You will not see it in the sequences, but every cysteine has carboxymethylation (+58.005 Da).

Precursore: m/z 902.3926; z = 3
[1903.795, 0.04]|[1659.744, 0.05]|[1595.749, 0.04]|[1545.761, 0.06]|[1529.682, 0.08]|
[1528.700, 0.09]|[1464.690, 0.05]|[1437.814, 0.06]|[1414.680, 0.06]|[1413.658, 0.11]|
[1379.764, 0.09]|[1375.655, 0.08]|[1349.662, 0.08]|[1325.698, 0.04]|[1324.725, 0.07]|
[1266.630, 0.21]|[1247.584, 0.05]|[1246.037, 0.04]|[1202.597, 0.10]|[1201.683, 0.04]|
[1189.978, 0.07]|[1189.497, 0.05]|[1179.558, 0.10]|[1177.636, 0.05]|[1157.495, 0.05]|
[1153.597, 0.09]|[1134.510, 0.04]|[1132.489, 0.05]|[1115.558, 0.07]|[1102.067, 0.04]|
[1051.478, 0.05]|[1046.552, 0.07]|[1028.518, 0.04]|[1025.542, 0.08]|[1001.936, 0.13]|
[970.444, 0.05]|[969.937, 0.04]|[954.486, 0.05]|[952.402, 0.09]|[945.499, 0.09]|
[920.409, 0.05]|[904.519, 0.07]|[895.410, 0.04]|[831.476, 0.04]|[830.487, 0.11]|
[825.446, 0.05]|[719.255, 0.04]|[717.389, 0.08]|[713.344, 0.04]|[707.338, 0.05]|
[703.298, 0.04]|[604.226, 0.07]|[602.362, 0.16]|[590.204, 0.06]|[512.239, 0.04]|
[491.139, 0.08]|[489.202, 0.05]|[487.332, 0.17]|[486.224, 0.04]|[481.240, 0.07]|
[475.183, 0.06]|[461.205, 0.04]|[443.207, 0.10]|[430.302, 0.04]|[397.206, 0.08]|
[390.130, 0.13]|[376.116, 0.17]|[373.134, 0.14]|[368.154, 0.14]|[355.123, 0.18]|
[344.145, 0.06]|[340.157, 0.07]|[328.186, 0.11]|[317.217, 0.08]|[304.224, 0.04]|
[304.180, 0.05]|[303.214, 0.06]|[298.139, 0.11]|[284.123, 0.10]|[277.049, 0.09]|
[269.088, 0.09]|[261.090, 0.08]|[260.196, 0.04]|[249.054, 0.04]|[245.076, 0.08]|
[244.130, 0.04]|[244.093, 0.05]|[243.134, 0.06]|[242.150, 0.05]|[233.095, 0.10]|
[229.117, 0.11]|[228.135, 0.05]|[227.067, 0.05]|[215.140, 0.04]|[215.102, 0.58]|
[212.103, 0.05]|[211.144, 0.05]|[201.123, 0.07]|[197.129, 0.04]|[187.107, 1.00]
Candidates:
1. DVLDCVVDEMDFSSM(ox)DLDDALRK (99%)
PTMs: oxidation on M15 | Calculated monoisotopic mass: 2704.1554 Da | Explained intensity: 50% | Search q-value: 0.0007 | Order not shown by the fragments: D1-V2, D8-E9, F12-S13, S14-M15, A20-L21, R22-K23
Marked peaks: 187.107 a2, 215.102 b2, 303.214 y2, 328.186 b3, 344.145 internal-VDE, 376.116 internal-DCV, 390.130 internal-LDC, 443.207 b4, 475.183 internal-DCVV, 487.332 y4, 489.202 internal-VLDC, 602.362 y5, 604.226 b5, 703.298 b6, 707.338 y12++, 717.389 y6, 830.487 y7, 920.409 y16-CH4SO++, 945.499 y8, 952.402 y16++, 969.937 y17-CH4SO++, 970.444 y17-CH4SO++ M+1, 1001.936 y17++, 1051.478 y18++, 1157.495 y20-CH4SO++, 1179.558 y10, 1189.497 y20++, 1202.597 y11-CH4SO, 1246.037 y21++, 1349.662 y12-CH4SO, 1413.658 y12, 1464.690 y13-CH4SO, 1528.700 y13, 1659.744 y14, 1903.795 y16

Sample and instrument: The study covers Callithrix jacchus and Mus musculus. Experimental condition: health: normal; time: adult; extract: postsynaptic density fraction. Cleaved with trypsin. Instrument = Q Exactive HF-X; fragmentation = HCD.